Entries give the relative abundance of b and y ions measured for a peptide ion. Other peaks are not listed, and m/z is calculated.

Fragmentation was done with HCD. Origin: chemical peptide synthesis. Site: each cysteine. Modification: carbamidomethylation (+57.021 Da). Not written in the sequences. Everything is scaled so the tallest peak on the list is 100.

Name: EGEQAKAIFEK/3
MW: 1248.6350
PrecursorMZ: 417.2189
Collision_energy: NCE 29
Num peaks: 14
147.113 58 y_1+
187.071 9 b_2+
212.116 5 y_3++
276.155 28 y_2+
368.224 16 y_6++
403.742 37 y_7++
423.224 100 y_3+
467.771 11 y_8++
532.293 9 y_9++
536.308 34 y_4+
560.803 23 y_10++
607.345 52 y_5+
735.440 7 y_6+
806.477 8 y_7+

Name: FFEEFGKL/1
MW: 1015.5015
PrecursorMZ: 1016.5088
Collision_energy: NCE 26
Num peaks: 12
260.197 19 y_2+
295.144 32 b_2+
317.218 40 y_3+
424.187 42 b_3+
464.287 84 y_4+
553.229 100 b_4+
593.329 40 y_5+
700.298 50 b_5+
722.372 36 y_6+
757.319 41 b_6+
869.440 8 y_7+
885.414 64 b_7+

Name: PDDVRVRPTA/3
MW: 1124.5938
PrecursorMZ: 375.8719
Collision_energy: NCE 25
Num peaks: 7
213.087 3 b_2+
288.155 1 y_3+
328.114 23 b_3+
399.751 100 y_7++
457.264 14 y_8++
514.778 85 y_9++
543.325 2 y_5+

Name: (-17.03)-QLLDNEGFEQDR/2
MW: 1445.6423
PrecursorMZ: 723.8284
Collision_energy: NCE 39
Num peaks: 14
175.119 74 y_1+
225.123 6 b_2+
290.146 21 y_2+
338.207 18 b_3+
418.204 41 y_3+
453.234 9 b_4+
547.247 49 y_4+
567.277 2 b_5+
694.315 26 y_5+
696.320 10 b_6+
751.337 100 y_6+
880.380 27 y_7+
994.422 26 y_8+
1109.449 17 y_9+

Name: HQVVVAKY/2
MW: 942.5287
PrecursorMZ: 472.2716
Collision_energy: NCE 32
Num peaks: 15
182.081 33 y_1+
232.634 2 b_4++
266.125 96 b_2+
282.169 1 b_5++
310.176 61 y_2+
365.193 66 b_3+
381.213 20 y_3+
464.262 100 b_4+
480.282 13 y_4+
563.330 88 b_5+
579.350 8 y_5+
634.367 90 b_6+
678.419 14 y_6+
762.462 5 b_7+
806.477 11 y_7+